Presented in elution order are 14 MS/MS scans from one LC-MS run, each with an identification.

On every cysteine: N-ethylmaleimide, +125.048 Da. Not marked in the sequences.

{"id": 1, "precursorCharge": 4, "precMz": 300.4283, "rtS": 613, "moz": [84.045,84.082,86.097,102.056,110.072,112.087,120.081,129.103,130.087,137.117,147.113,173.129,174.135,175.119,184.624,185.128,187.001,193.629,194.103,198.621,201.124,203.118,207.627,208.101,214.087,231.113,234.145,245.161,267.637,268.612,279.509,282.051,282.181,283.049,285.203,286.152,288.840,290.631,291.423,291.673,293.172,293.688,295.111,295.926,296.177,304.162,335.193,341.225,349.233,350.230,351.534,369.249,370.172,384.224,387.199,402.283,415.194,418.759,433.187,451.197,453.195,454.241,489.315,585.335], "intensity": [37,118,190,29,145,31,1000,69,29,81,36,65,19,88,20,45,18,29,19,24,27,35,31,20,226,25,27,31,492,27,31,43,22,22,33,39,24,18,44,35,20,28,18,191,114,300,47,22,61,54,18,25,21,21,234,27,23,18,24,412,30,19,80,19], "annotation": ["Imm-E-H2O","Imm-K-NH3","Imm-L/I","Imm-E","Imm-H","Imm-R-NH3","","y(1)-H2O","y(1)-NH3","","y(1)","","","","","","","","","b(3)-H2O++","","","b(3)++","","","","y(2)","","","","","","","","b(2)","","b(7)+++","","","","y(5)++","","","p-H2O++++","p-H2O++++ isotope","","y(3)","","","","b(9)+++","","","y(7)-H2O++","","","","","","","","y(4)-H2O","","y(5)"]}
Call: RKESLLHTSK, 99%
Monoisotopic mass: 1197.6830 Da
Error: +0.9 ppm
Explained intensity: 25%
Taxon: Drosophila melanogaster

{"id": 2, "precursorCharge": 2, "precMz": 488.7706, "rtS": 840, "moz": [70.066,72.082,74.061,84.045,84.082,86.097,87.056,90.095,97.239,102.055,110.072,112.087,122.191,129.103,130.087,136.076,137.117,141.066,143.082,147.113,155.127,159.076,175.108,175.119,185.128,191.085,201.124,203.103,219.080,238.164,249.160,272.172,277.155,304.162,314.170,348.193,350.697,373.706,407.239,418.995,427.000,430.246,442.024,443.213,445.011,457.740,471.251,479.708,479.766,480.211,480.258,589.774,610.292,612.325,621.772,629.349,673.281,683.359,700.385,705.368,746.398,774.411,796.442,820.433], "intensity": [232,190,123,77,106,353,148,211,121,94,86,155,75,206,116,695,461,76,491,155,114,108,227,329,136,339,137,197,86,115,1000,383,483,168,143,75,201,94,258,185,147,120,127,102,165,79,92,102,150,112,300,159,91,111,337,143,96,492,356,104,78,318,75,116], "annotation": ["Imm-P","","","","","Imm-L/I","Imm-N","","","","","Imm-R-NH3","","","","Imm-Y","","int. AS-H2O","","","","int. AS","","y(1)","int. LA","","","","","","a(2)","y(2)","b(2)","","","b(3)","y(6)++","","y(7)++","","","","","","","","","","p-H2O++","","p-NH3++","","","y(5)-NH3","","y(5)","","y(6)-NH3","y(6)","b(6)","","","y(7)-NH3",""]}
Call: YLASNRPR, 99%
Monoisotopic mass: 975.5250 Da
Error: +1.7 ppm
Explained intensity: 49%
Taxon: Drosophila melanogaster

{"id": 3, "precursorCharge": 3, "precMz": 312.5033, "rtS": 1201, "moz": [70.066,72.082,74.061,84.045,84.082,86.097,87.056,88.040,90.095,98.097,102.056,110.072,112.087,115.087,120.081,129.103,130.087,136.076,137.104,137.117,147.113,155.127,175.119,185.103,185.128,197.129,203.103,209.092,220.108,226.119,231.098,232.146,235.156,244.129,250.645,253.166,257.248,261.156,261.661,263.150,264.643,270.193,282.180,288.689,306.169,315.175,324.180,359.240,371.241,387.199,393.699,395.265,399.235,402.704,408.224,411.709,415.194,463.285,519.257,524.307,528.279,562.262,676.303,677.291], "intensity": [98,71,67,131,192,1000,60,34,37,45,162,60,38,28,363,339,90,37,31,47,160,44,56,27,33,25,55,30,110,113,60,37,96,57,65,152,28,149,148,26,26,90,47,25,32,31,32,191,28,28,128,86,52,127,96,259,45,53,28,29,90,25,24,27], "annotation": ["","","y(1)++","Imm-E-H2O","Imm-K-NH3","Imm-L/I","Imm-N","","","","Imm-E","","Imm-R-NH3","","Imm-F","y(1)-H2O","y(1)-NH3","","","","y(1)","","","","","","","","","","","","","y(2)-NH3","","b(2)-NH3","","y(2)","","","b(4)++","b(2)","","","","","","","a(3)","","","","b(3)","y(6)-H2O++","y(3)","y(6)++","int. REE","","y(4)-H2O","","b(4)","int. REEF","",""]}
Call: LREEFNK, 99%
Monoisotopic mass: 934.4872 Da
Error: +0.9 ppm
Explained intensity: 64%
Taxon: Drosophila melanogaster

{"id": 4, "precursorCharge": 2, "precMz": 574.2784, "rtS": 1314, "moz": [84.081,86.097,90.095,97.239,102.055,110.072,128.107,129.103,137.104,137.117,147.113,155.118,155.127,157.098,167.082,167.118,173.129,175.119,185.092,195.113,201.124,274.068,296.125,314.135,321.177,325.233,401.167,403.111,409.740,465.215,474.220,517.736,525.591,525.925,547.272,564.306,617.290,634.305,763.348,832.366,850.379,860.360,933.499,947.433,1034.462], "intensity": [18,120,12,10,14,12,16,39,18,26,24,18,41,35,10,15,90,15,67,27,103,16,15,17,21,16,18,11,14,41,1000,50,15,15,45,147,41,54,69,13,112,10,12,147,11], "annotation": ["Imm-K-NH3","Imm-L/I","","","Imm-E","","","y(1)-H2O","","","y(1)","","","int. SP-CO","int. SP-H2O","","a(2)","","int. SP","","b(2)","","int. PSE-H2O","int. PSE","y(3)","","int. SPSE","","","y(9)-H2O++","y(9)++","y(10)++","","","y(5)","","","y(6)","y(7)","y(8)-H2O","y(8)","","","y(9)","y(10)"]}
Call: LSPSESPESSK, 99%
Monoisotopic mass: 1146.5404 Da
Error: +1.6 ppm
Explained intensity: 81%
Taxon: Drosophila melanogaster

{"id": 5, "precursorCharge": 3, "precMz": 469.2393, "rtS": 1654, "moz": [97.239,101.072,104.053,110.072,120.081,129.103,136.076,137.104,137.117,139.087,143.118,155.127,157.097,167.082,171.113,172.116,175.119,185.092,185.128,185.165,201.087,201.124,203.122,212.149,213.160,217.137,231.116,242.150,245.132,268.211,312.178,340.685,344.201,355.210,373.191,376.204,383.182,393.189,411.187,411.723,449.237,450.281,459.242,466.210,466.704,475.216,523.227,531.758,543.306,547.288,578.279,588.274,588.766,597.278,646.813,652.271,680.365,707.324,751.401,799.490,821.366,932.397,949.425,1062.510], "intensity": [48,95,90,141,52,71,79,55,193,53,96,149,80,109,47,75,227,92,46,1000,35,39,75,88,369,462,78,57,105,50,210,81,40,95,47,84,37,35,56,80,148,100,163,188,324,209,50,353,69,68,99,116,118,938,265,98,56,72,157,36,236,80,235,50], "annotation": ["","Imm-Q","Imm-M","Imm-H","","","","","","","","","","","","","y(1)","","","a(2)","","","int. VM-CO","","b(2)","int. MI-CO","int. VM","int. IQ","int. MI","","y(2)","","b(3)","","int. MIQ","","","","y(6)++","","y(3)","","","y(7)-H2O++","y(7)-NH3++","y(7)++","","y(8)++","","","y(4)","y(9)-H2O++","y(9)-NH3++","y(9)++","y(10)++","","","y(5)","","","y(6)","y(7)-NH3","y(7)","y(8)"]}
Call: IVMIQNEEHHR, 99%
Monoisotopic mass: 1404.6932 Da
Error: +2.0 ppm
Explained intensity: 71%
Taxon: Drosophila melanogaster

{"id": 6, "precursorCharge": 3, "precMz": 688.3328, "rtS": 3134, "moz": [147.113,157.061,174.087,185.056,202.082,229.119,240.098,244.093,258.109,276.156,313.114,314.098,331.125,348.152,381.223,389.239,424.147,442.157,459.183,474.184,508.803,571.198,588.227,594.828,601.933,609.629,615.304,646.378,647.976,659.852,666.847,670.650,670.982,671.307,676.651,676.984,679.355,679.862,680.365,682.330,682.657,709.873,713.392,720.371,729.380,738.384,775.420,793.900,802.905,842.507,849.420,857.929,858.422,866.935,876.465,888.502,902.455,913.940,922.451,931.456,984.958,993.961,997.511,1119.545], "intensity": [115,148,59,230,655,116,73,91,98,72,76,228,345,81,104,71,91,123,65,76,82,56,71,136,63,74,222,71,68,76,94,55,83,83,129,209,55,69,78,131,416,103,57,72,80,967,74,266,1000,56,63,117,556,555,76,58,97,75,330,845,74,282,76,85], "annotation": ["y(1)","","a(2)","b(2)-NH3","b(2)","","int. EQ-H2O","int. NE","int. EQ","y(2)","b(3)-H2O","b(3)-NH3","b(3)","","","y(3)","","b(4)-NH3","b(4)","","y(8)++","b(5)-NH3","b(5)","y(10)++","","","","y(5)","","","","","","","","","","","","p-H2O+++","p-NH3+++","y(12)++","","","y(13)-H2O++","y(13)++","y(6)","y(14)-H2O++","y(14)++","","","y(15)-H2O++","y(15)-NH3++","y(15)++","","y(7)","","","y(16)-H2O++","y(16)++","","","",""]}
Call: SNEQEGTEGDKIEKELEK, 99%
Monoisotopic mass: 2061.9702 Da
Error: +3.1 ppm
Explained intensity: 73%

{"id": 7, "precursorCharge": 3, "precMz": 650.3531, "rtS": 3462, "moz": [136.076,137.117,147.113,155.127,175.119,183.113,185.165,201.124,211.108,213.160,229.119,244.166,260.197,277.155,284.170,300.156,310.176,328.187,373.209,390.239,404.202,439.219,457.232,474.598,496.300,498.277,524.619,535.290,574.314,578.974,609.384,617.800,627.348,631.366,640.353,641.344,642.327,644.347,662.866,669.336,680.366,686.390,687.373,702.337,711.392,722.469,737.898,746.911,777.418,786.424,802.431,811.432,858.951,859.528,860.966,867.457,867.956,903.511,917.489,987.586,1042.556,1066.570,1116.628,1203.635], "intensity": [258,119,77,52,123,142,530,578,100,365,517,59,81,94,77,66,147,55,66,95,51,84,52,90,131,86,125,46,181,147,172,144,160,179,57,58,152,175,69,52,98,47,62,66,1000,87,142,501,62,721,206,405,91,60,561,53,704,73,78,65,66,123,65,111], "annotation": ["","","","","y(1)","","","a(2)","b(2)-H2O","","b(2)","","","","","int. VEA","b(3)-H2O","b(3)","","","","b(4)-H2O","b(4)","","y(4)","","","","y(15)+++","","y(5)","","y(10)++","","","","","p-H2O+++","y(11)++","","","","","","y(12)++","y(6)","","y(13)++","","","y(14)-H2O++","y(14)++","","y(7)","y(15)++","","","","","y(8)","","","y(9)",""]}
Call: EVVEAPAHEQHLIALHR, 99%
Monoisotopic mass: 1948.0279 Da
Error: +4.9 ppm
Explained intensity: 49%
Taxon: Drosophila melanogaster

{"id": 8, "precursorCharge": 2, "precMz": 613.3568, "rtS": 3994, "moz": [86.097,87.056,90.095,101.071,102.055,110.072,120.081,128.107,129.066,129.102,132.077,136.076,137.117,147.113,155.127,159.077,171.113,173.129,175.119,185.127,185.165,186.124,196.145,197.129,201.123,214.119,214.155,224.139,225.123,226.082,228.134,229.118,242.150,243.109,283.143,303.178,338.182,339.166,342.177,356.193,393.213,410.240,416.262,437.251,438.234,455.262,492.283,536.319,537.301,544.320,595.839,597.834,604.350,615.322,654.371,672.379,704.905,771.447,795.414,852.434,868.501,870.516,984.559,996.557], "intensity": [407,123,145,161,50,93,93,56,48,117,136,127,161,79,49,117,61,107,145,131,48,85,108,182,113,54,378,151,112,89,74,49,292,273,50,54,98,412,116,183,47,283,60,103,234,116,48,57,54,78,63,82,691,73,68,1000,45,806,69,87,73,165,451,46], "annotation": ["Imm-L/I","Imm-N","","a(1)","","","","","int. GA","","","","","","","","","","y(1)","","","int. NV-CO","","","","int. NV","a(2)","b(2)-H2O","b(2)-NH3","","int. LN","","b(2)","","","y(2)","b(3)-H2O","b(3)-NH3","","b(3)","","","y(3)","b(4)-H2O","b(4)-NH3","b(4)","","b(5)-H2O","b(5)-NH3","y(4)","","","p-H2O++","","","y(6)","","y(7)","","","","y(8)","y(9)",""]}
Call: QLNVVGAQLQR, 99%
Monoisotopic mass: 1224.6939 Da
Error: +4.2 ppm
Explained intensity: 65%
Taxon: Drosophila melanogaster

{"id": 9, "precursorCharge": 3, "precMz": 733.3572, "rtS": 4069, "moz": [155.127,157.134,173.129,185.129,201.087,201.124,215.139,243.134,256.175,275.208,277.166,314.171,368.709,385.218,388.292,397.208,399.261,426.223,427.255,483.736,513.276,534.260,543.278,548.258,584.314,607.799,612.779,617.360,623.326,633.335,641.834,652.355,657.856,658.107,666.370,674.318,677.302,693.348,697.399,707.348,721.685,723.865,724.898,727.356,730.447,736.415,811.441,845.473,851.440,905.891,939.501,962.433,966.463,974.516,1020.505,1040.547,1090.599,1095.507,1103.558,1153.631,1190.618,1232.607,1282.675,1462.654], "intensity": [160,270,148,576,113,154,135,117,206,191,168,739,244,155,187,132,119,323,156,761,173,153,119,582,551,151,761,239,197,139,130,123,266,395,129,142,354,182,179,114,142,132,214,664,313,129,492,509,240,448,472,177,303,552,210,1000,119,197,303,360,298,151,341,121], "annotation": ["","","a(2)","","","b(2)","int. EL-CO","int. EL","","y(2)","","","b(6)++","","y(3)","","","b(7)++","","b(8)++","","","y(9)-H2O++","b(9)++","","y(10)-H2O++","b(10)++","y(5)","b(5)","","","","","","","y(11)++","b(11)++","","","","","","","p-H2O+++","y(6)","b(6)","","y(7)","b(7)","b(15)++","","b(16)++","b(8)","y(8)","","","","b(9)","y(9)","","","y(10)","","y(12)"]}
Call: SIRHELDDEEEDLNDLKK, 99%
Monoisotopic mass: 2197.0499 Da
Error: -0.0 ppm
Explained intensity: 49%
Taxon: Drosophila melanogaster

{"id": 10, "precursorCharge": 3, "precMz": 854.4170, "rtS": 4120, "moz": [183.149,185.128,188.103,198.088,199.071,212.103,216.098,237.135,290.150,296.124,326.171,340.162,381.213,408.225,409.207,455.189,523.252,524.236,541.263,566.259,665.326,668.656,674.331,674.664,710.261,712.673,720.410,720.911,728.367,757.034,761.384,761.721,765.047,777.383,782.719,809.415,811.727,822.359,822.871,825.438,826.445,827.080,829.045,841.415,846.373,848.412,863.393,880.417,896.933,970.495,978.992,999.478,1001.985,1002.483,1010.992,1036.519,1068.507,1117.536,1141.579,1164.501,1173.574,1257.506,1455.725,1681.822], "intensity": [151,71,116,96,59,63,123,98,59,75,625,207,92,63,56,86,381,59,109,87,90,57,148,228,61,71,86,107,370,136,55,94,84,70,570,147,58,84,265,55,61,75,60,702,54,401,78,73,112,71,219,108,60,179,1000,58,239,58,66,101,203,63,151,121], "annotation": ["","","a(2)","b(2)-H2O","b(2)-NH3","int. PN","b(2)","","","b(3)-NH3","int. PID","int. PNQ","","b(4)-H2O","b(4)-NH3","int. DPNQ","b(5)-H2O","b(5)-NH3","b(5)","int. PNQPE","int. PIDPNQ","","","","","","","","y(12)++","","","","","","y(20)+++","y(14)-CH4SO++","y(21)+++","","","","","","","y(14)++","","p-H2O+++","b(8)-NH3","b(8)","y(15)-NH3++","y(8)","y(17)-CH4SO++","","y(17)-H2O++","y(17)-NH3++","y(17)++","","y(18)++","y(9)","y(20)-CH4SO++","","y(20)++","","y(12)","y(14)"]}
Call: QSPIDPNQPEPQIM[+15.9949]DHTTQQLK, 90%
Monoisotopic mass: 2560.2228 Da
Error: +2.5 ppm
Explained intensity: 73%
Taxon: Drosophila melanogaster

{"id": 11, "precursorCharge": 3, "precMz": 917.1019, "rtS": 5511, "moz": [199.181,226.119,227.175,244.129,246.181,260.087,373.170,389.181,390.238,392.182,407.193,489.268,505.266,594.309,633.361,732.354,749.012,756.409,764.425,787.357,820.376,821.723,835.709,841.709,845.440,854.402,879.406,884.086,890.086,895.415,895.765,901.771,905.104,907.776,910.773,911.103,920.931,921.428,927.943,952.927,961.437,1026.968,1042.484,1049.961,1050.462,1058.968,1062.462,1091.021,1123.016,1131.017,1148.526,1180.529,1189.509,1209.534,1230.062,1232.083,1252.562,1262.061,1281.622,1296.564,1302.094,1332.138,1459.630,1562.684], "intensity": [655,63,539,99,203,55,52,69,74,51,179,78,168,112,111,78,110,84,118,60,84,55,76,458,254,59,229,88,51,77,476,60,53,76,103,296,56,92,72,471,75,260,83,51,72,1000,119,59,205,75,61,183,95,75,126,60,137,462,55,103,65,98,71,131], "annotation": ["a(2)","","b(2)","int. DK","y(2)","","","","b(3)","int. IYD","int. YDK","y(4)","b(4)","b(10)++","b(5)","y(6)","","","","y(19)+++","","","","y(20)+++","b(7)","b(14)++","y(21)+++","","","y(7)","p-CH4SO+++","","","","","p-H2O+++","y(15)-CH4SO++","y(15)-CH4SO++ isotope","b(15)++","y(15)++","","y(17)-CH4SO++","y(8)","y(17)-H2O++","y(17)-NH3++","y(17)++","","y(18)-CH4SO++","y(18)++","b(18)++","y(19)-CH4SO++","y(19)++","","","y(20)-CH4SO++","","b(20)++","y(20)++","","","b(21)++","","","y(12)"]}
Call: IIYDKPDARDPEFM[+15.9949]FYNENEVK, 99%
Monoisotopic mass: 2748.2741 Da
Error: +3.5 ppm
Explained intensity: 80%

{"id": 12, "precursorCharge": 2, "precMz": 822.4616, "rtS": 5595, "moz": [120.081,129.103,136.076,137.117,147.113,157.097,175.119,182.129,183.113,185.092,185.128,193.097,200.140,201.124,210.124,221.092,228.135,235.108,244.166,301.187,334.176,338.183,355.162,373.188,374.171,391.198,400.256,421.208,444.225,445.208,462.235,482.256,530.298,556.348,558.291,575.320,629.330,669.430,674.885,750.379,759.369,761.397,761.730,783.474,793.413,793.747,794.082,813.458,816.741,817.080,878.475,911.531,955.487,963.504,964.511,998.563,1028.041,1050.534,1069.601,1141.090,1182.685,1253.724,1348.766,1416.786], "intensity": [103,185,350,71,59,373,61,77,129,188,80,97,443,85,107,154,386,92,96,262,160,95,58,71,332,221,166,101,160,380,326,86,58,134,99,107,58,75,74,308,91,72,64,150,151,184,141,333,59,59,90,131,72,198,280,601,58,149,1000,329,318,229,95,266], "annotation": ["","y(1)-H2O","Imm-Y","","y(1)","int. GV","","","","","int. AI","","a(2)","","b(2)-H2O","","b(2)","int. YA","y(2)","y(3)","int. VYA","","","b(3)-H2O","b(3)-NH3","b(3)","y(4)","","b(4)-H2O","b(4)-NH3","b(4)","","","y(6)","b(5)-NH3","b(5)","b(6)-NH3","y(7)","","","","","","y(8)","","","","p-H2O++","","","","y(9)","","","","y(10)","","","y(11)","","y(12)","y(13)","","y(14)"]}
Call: QVYAIASQNLGVVGPK, 99%
Monoisotopic mass: 1642.9043 Da
Error: +2.7 ppm
Explained intensity: 67%
Taxon: Drosophila melanogaster

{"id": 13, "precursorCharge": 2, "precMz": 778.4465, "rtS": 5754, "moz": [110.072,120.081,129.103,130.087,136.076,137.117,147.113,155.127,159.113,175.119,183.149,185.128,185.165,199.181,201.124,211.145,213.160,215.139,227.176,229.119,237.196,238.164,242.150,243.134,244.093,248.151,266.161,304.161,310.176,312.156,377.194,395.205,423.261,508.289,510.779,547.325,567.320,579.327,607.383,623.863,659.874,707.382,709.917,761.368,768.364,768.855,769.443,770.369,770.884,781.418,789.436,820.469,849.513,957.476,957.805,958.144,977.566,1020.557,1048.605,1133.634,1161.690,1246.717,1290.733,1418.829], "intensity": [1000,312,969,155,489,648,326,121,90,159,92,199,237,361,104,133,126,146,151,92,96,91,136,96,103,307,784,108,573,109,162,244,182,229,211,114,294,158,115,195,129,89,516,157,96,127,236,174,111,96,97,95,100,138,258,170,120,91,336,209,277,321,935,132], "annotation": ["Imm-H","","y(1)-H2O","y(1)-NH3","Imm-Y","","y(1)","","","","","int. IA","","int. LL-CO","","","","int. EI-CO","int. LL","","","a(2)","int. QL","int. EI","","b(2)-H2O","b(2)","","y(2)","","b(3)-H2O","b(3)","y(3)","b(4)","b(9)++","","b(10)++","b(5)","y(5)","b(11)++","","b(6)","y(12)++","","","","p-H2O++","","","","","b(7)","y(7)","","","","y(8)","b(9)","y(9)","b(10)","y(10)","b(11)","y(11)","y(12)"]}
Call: HKEIAQLEALLYK, 99%
Monoisotopic mass: 1554.8770 Da
Error: +0.9 ppm
Explained intensity: 72%
Taxon: Drosophila melanogaster

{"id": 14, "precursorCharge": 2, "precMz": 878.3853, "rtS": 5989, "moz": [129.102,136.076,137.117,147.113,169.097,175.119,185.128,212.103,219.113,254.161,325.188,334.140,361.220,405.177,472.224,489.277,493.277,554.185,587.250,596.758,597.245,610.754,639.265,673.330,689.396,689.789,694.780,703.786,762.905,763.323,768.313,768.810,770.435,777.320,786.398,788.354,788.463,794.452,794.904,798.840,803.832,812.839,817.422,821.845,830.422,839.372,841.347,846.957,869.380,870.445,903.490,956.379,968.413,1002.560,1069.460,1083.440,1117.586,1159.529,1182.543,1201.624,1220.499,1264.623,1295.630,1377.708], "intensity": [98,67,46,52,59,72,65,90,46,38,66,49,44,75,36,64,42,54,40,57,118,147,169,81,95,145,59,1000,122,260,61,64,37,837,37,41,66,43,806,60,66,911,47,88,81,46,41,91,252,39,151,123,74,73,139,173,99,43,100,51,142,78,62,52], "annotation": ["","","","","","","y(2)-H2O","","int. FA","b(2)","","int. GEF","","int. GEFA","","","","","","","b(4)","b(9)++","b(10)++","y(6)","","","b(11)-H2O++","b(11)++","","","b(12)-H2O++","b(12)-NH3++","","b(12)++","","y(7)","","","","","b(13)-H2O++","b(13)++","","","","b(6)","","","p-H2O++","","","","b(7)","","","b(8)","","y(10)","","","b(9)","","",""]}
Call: RPCDLEEDHGEFAI, 99%
Monoisotopic mass: 1754.7570 Da
Error: -0.5 ppm
Explained intensity: 54%
Taxon: Drosophila melanogaster

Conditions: The sample was prepared from Drosophila melanogaster. Conditions of this sample: strain: S2R+; material: cells; silac mix: Hakai knockdown (heavy) vs lacZ control knockdown (light), forward. Enzyme: trypsin. Fragmentation by HCD; spectra measured on Q Exactive Plus.